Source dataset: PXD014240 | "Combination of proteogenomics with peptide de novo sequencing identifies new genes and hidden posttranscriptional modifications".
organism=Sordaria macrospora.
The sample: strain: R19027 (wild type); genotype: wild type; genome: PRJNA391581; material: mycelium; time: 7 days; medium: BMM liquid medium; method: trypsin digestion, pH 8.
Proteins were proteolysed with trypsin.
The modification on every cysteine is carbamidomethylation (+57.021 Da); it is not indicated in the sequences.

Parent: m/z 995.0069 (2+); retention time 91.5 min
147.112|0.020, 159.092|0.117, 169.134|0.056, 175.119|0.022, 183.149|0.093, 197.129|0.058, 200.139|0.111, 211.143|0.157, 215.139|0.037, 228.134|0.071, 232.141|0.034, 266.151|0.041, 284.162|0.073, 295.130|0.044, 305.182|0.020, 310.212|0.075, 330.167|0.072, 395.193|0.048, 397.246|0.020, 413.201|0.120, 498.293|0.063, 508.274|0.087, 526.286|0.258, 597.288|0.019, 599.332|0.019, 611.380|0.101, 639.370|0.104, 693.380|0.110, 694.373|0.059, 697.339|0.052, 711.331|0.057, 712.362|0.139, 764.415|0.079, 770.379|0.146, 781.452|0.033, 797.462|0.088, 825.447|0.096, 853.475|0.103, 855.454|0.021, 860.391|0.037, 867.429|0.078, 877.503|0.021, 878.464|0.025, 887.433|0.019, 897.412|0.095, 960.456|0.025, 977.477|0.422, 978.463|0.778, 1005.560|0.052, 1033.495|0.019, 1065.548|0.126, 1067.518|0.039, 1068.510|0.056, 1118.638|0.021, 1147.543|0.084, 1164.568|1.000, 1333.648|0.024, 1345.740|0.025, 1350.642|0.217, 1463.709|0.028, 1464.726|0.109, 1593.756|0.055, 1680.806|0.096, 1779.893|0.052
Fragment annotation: {"y10": 1164.568, "b5": 526.286, "y11": 1350.642, "b2": 211.143, "internal PVSELW": 712.362, "internal PVSE": 413.201, "Imm-W": 159.092, "y2-H2O": 200.139, "b6": 639.370, "b7": 825.447, "y7": 897.412, "a2": 183.149, "b5-H2O": 508.274, "y10-NH3": 1147.543, "b3": 310.212, "internal PVS": 284.162, "internal SEL": 330.167, "a5": 498.293, "internal PV": 197.129, "y6": 711.331, "internal PV-CO": 169.134, "internal PVS-H2O": 266.151, "y9": 1067.518, "y12": 1463.709, "y1": 147.112, "y3": 305.182, "b4": 397.246, "y5": 597.288}
Proposed sequence: LPVSELWPGLWNEYSAK (confidence 0.99)
Mods: none | Mass error: -2.6 ppm | Share of listed intensity explained: 52% | Neutral mass: 1987.999 Da | Residues the ladder does not order: L1-P2, G9-L10, E13-Y14, S15-A16